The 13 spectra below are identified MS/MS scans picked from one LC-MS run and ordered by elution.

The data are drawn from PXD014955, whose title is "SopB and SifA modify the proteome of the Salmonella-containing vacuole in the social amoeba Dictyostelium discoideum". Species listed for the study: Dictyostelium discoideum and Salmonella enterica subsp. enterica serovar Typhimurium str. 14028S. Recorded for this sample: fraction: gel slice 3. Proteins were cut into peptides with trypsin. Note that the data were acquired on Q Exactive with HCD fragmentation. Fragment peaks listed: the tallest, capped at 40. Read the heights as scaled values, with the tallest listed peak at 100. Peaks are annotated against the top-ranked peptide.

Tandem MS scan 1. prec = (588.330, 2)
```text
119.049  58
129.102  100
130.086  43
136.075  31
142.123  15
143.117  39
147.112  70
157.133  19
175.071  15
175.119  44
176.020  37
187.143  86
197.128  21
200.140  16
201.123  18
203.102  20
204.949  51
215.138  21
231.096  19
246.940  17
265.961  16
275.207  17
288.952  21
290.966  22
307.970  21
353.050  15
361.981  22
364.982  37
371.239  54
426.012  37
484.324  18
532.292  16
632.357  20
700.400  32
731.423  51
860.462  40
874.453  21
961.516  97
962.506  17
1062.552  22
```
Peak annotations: 129.10 (y(1)-H2O), 130.09 (y(1)-NH3), 147.11 (y(1)), 187.14 (a(2)), 197.13 (b(2)-H2O), 215.14 (b(2)), 275.21 (y(2)), 632.36 (y(5)), 731.42 (y(6)), 860.46 (y(7)), 961.52 (y(8)), 1062.55 (y(9))
Sequences that fit:
#1 LTTEVEDIKK (0.99)
Chemical formula: C51H90N12O19
Monoisotopic mass: 1174.6445 Da
From protein: Myosin-2 heavy chain (mhcA, P08799)
Location: 1732-1741

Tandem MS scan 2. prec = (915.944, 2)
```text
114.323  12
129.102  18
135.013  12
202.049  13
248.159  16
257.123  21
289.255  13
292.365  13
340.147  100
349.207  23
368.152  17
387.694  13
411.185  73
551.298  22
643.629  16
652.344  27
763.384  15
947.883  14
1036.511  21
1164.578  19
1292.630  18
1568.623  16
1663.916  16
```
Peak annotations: 129.10 (y(1)-H2O), 248.16 (y(2)), 257.12 (int(QQ)), 340.15 (b(3)), 349.21 (y(3)), 411.19 (b(4)), 551.30 (y(5)), 652.34 (y(6)), 763.38 (y(7)-NH3), 1036.51 (y(9)), 1164.58 (y(10)), 1292.63 (y(11))
Sequences that fit:
#1 (-17.03)-QEVAQQQQQQTTTTTK (0.99)
Chemical formula: C74H123N23O31
Monoisotopic mass: 1829.8755 Da
From protein: Dihydrolipoyllysine-residue acetyltransferase component of pyruvate dehydrogenase complex, mitochondrial (pdhC, P36413)
Location: 383-398

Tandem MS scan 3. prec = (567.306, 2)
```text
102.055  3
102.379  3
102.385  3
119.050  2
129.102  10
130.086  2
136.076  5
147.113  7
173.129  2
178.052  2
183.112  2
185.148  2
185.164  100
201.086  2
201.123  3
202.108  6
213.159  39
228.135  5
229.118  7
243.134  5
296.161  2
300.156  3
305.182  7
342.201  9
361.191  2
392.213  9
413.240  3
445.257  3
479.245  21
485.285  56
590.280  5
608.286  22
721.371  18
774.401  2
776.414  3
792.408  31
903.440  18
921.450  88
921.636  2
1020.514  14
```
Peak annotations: 102.06 (imm. E), 129.10 (y(1)-H2O), 130.09 (y(1)-NH3), 147.11 (y(1)), 185.16 (a(2)), 201.09 (int(EA)), 201.12 (int(VE-CO)), 213.16 (b(2)), 229.12 (int(VE)), 243.13 (int(LE)), 300.16 (int(VEA)), 305.18 (y(3)), 342.20 (b(3)), 361.19 (y(7)²⁺), 392.21 (y(4)), 413.24 (b(4)), 479.25 (y(5)), 590.28 (y(6)-H2O), 608.29 (y(6)), 721.37 (y(7)), 774.40 (y(8)-H2O), 792.41 (y(8)), 903.44 (y(9)-H2O), 921.45 (y(9)), 1020.51 (y(10))
Sequences that fit:
#1 IVEALESSGTK (0.99)
Chemical formula: C48H84N12O19
Monoisotopic mass: 1132.5976 Da
From protein: Bifunctional protein argC, mitochondrial (argC, Q54M18)
Location: 181-191

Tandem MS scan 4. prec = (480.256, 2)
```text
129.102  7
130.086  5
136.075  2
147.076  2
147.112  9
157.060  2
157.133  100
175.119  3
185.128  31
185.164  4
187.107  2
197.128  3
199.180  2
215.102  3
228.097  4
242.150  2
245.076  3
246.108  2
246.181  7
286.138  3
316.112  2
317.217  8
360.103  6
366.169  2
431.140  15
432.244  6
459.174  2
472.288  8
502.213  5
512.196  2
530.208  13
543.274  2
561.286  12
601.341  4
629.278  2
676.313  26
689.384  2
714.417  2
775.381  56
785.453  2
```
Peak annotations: 129.10 (y(1)-H2O), 130.09 (y(1)-NH3), 147.11 (y(1)), 157.13 (a(2)), 185.13 (b(2)), 187.11 (int(VD-CO)), 215.10 (int(VD)), 245.08 (int(DE)), 246.18 (y(2)), 286.14 (int(DAV)), 316.11 (int(EDA)), 317.22 (y(3)), 360.10 (int(DED)), 431.14 (int(DEDA)), 432.24 (y(4)), 459.17 (int(VDED)), 543.27 (y(5)-H2O), 561.29 (y(5)), 676.31 (y(6)), 775.38 (y(7))
Sequences that fit:
#1 AIVDEDAVK (0.99)
Chemical formula: C41H70N10O16
Monoisotopic mass: 958.4971 Da
From protein: Elongation factor 2 (efbA, P15112)
Location: 285-293

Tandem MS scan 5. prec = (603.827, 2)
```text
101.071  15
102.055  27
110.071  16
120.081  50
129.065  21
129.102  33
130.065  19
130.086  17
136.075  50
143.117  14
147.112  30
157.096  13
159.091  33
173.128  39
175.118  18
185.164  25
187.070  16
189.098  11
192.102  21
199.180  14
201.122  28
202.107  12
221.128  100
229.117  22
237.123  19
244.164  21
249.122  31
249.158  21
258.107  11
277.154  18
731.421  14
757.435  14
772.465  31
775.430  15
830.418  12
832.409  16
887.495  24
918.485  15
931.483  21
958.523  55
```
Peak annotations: 120.08 (imm. F), 175.12 (y(1)), 221.13 (a(2)), 249.12 (b(2)), 772.47 (y(7)), 887.50 (y(8)), 958.52 (y(9))
Sequences that fit:
#1 TFADGTNIVIR (0.90)
Chemical formula: C53H87N15O17
Monoisotopic mass: 1205.6404 Da
From protein: Putative uncharacterized protein DDB_G0288137 (DDB_G0288137, Q54JD2)
Location: 144-154

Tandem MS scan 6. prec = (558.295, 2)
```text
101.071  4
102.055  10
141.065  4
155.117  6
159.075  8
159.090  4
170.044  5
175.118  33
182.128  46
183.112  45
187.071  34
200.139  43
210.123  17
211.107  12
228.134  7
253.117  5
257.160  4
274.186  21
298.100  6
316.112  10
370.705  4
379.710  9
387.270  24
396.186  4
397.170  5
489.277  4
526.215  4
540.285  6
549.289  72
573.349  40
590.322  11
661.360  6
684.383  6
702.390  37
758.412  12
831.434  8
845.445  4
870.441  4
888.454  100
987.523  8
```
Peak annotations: 101.07 (a(1)), 102.06 (imm. E), 159.08 (int(GE-CO)), 159.09 (imm. W), 175.12 (y(1)), 187.07 (int(GE)), 200.14 (a(2)), 210.12 (b(2)-H2O), 211.11 (b(2)-NH3), 228.13 (b(2)), 257.16 (a(3)), 274.19 (y(2)), 298.10 (int(GEE-H2O)), 316.11 (int(GEE)), 387.27 (y(3)), 396.19 (b(4)-H2O), 397.17 (b(4)-NH3), 526.22 (b(5)-NH3), 549.29 (precursor-H2O²⁺), 573.35 (y(4)), 684.38 (y(5)-H2O), 702.39 (y(5)), 831.43 (y(6)), 870.44 (y(7)-H2O), 888.45 (y(7)), 987.52 (y(8))
Sequences that fit:
#1 QVGEEWLVR (0.99)
Chemical formula: C50H78N14O15
Monoisotopic mass: 1114.5771 Da
From protein: Major vault protein beta (mvpB, P54659)
Location: 199-207

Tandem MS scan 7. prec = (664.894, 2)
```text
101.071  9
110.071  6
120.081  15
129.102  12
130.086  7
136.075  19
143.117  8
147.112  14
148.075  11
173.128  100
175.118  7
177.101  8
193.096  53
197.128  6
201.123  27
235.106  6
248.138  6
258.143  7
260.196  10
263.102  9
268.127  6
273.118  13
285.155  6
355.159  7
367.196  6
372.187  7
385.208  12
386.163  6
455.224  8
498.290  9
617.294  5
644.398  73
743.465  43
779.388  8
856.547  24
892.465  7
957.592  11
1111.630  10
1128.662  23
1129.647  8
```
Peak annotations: 129.10 (y(1)-H2O), 130.09 (y(1)-NH3), 147.11 (y(1)), 173.13 (a(2)), 197.13 (int(VP)), 201.12 (b(2)), 258.14 (b(3)), 260.20 (y(2)), 273.12 (int(GNT)), 285.16 (int(IGN)), 355.16 (b(4)-NH3), 372.19 (b(4)), 385.21 (int(VPST)), 455.22 (b(5)-H2O), 498.29 (int(PSTVI)), 644.40 (y(6)), 743.47 (y(7)), 856.55 (y(8)), 957.59 (y(9)), 1111.63 (y(11)-NH3), 1128.66 (y(11))
Sequences that fit:
#1 SIGNTIVPSTVIK (0.99)
Chemical formula: C59H105N15O19
Monoisotopic mass: 1327.7711 Da
From protein: Probable isoleucine--tRNA ligase, mitochondrial (mileS, Q54CE4)
Location: 659-671

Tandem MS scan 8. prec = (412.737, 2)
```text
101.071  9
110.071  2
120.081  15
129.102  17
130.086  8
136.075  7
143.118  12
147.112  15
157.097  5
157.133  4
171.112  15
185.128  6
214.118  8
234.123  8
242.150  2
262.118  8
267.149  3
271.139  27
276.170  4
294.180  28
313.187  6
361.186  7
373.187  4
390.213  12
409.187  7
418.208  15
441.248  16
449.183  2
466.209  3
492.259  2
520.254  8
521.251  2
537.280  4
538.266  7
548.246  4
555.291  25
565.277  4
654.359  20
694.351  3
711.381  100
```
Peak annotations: 120.08 (imm. F), 129.10 (y(1)-H2O), 130.09 (y(1)-NH3), 143.12 (a(2)), 147.11 (y(1)), 157.10 (int(GV)), 171.11 (b(2)), 214.12 (int(VN)), 234.12 (int(NF-CO)), 262.12 (int(NF)), 271.14 (int(GVN)), 276.17 (y(2)-H2O), 294.18 (y(2)), 361.19 (int(VNF)), 409.19 (int(NFF)), 418.21 (int(GVNF)), 441.25 (y(3)), 537.28 (y(4)-H2O), 538.27 (y(4)-NH3), 555.29 (y(4)), 654.36 (y(5)), 694.35 (y(6)-NH3), 711.38 (y(6))
Sequences that fit:
#1 LGVNFFK (0.99)
Chemical formula: C41H61N9O9
Monoisotopic mass: 823.4592 Da
From protein: IPT/TIG domain-containing protein (DDB_G0281967, Q54T73)
Location: 152-158

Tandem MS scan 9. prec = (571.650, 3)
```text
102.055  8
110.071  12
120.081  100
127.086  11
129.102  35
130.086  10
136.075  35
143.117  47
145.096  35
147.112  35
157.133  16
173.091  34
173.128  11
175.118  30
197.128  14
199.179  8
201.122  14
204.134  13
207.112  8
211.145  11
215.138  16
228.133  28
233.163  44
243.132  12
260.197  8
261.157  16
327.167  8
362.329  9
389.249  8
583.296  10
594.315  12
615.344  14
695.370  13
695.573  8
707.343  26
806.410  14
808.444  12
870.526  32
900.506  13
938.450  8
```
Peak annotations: 110.07 (imm. H), 129.10 (y(1)-H2O), 130.09 (y(1)-NH3), 136.08 (imm. Y), 147.11 (y(1)), 260.20 (y(2)), 594.32 (y(5)), 695.37 (y(6)), 707.34 (b(6)), 806.41 (b(7)), 808.44 (y(7))
Sequences that fit:
#1 NHLLDNVVITGNYLK (0.95)
Chemical formula: C77H125N21O23
Monoisotopic mass: 1711.9257 Da
From protein: 4-aminobutyrate aminotransferase (gabT, Q55FI1)
Location: 395-409

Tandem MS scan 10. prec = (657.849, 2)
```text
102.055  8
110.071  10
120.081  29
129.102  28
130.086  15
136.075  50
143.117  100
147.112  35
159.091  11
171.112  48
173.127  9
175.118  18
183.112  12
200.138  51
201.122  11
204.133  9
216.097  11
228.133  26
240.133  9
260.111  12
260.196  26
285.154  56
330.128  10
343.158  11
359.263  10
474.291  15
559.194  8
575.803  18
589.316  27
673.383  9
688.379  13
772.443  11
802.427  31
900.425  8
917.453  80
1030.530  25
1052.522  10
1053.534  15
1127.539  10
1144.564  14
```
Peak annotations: 129.10 (y(1)-H2O), 130.09 (y(1)-NH3), 143.12 (a(2)), 147.11 (y(1)), 171.11 (b(2)), 200.14 (int(LN-CO)), 228.13 (int(LN)), 260.20 (y(2)), 285.15 (b(3)), 330.13 (int(VDD)), 343.16 (int(NLD)), 359.26 (y(3)), 474.29 (y(4)), 589.32 (y(5)), 688.38 (y(6)), 802.43 (y(7)), 900.43 (y(8)-NH3), 917.45 (y(8)), 1030.53 (y(9))
Sequences that fit:
#1 GLNLDNVDDVLK (0.99)
Chemical formula: C56H95N15O21
Monoisotopic mass: 1313.6827 Da
From protein: Formin-A (forA, Q54WH2)
Location: 474-485

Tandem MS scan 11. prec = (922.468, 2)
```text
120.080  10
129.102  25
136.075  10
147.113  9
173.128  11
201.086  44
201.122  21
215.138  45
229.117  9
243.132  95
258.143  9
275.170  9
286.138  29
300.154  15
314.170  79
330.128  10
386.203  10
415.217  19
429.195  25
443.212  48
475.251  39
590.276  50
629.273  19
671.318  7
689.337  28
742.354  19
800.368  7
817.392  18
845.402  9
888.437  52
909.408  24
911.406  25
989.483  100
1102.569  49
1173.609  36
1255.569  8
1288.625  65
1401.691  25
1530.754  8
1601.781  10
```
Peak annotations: 129.10 (y(1)-H2O), 147.11 (y(1)), 201.09 (int(EA)), 201.12 (int(ID-CO)), 215.14 (a(2)), 229.12 (int(ID)), 243.13 (b(2)), 258.14 (y(2)-NH3), 275.17 (y(2)), 286.14 (int(VDA)), 300.15 (int(IDA)), 314.17 (b(3)), 330.13 (int(EAE)), 386.20 (y(3)-H2O), 415.22 (a(4)), 429.20 (int(AEID)), 443.21 (b(4)), 475.25 (y(4)), 590.28 (y(5)), 671.32 (b(6)), 689.34 (y(6)), 742.35 (b(7)), 800.37 (y(7)-NH3), 817.39 (y(7)), 888.44 (y(8)), 989.48 (y(9)), 1102.57 (y(10)), 1173.61 (y(11)), 1288.63 (y(12)), 1401.69 (y(13)), 1530.75 (y(14)), 1601.78 (y(15))
Sequences that fit:
#1 LEAEIDALTAQVDAEQK (0.99)
Chemical formula: C78H130N20O31
Monoisotopic mass: 1842.9211 Da
From protein: Myosin-2 heavy chain (mhcA, P08799)
Location: 1984-2000

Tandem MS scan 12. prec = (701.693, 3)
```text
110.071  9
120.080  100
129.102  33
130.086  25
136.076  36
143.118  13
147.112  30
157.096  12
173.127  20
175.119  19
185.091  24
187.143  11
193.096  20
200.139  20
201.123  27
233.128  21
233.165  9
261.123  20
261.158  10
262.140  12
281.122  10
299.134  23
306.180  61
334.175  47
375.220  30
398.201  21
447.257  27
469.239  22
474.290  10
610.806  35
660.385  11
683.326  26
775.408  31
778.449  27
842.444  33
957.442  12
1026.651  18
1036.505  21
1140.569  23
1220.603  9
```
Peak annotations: 120.08 (imm. F), 129.10 (y(1)-H2O), 130.09 (y(1)-NH3), 147.11 (y(1)), 262.14 (y(2)), 281.12 (int(PSN-H2O)), 299.13 (int(PSN)), 375.22 (y(3)), 398.20 (int(PSNV)), 469.24 (b(5)), 474.29 (y(4)), 610.81 (y(11)²⁺), 660.39 (y(6)), 683.33 (b(7)), 775.41 (y(7)), 1036.51 (y(9)), 1220.60 (y(11))
Sequences that fit:
#1 APSNVVDLSPSNFDSVVLDK (0.90)
Chemical formula: C92H147N23O33
Monoisotopic mass: 2102.0532 Da
From protein: Protein disulfide-isomerase 1 (pdi1, Q86IA3)
Location: 140-159

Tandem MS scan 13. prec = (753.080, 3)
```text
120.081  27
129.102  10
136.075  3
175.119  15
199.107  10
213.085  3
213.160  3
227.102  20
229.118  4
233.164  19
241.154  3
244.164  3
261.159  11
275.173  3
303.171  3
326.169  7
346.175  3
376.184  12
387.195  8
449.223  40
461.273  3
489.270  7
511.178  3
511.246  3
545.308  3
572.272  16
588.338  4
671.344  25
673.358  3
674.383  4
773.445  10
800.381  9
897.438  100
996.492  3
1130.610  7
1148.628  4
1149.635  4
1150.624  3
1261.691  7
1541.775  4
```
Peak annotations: 120.08 (imm. F), 175.12 (y(1)), 199.11 (int(PE-CO)), 213.09 (int(PD)), 213.16 (int(IV)), 227.10 (int(PE)), 229.12 (int(LD)), 233.16 (a(2)), 261.16 (b(2)), 326.17 (int(VPE)), 346.18 (int(PFT)), 376.18 (b(3)), 387.20 (y(3)), 449.22 (y(8)²⁺), 461.27 (a(4)), 489.27 (b(4)), 511.25 (int(PEVGQ)), 572.27 (y(5)), 588.34 (b(5)), 671.34 (y(6)), 800.38 (y(7)), 897.44 (y(8)), 996.49 (y(9)), 1130.61 (b(10)-H2O), 1148.63 (b(10)), 1149.64 (b(10)+i), 1261.69 (b(11)), 1541.78 (y(14))
Sequences that fit:
#1 FLDIVKPFTSLVPEVGQPDR (0.99)
Chemical formula: C105H165N25O30
Monoisotopic mass: 2256.2154 Da
From protein: Protein transport protein Sec61 subunit alpha (sec61a, Q54XK2)
Location: 5-24